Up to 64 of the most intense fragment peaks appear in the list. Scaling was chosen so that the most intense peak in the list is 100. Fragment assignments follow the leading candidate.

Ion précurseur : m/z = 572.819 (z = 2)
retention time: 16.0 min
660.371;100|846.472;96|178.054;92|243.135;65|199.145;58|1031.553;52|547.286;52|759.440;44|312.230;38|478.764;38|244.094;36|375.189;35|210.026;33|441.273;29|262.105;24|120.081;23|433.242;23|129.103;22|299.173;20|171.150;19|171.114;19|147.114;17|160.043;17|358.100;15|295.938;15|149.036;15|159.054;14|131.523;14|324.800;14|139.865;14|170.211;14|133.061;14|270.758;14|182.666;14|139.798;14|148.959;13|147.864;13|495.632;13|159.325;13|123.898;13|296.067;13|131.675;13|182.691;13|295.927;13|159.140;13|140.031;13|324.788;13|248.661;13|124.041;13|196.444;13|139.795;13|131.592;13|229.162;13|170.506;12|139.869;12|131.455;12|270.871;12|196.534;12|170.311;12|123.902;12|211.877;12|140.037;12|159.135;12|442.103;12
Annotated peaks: 129.103 -> y1-H2O, 147.114 -> y1, 171.114 -> b2, 299.173 -> b3, 433.242 -> y5, 478.764 -> y10-H2O 2+, 547.286 -> y6, 660.371 -> y7, 759.440 -> y8, 846.472 -> y9, 1031.553 -> y11
Possible sequences:
1. IGQSVINSGAAK | 0.99
Modifications: none | Formula: C48H85N15O17 | Intensity explained: 32% | Bonds covered: 8 of 11 | Protein match: Beta-ketoacyl-[acyl-carrier-protein] synthase III (fabH, Q1PYH3) | Protein positions: 132-143 | Species: Kuenenia stuttgartiensis | Specificity: one end was not made by the enzyme

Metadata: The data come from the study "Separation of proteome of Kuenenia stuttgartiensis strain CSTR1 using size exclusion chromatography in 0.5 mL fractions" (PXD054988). Sample species: Candidatus Kuenenia stuttgartensis. The sample: run type: fraction series; strain: CSTR1; material: cell extract; extract: size exclusion fraction F17 (0.5 mL); fraction: F17. Cleavage enzyme: trypsin. Instrument and fragmentation method: Orbitrap Fusion, HCD.